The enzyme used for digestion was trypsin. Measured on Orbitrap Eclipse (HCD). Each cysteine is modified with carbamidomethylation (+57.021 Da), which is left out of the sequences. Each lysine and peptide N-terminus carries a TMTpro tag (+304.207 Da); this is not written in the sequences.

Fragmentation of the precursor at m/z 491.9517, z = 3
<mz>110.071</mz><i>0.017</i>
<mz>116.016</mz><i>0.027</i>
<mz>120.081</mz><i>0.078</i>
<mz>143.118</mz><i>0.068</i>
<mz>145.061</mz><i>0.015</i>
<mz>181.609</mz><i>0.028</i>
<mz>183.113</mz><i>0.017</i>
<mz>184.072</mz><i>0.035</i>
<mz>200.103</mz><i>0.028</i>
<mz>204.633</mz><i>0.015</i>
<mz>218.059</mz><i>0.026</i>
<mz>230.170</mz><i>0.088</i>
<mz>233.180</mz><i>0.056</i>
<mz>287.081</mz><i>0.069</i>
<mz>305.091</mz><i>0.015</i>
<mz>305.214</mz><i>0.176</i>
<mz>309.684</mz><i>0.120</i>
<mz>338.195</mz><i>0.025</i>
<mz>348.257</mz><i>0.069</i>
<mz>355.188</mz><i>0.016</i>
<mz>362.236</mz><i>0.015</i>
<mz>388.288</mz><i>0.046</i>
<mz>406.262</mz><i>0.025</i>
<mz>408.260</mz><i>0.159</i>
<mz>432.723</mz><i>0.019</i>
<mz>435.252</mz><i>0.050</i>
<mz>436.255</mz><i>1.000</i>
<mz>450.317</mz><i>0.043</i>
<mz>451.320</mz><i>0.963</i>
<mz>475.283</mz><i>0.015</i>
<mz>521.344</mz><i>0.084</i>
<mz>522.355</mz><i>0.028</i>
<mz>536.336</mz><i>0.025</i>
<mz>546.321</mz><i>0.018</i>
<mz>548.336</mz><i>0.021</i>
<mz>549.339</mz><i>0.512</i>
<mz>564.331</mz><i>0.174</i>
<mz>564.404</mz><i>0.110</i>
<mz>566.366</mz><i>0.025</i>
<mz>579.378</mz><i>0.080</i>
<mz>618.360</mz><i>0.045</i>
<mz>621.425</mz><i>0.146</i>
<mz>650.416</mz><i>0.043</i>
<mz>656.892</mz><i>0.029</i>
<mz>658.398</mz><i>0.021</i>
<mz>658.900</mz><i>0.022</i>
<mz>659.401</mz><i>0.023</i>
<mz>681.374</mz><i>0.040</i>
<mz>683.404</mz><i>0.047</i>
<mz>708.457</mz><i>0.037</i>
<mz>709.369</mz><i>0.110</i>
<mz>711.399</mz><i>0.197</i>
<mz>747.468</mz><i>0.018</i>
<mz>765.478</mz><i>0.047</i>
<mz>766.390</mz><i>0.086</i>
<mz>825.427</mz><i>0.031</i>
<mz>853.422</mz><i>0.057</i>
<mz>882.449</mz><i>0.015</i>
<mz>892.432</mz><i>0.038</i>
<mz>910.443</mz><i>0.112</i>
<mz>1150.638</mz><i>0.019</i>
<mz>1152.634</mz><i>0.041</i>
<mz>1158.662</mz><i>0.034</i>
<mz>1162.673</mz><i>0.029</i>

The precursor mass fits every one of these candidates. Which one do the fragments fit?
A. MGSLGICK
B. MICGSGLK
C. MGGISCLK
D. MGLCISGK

Option: B; peptide: MICGSGLK.

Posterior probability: 0.99
Ion assignments: 145.061 is int GS, 218.059 is int CG, 287.081 is int CGS-H2O, 305.091 is int CGS, 305.214 is whole tag, 408.260 is a1, 436.255 is b1, 451.320 is y1, 521.344 is a2, 549.339 is b2, 564.404 is y2, 621.425 is y3, 681.374 is a3, 708.457 is y4, 709.369 is b3, 747.468 is y5-H2O, 765.478 is y5, 766.390 is b4, 825.427 is a5, 853.422 is b5, 882.449 is a6, 892.432 is b6-H2O, 910.443 is b6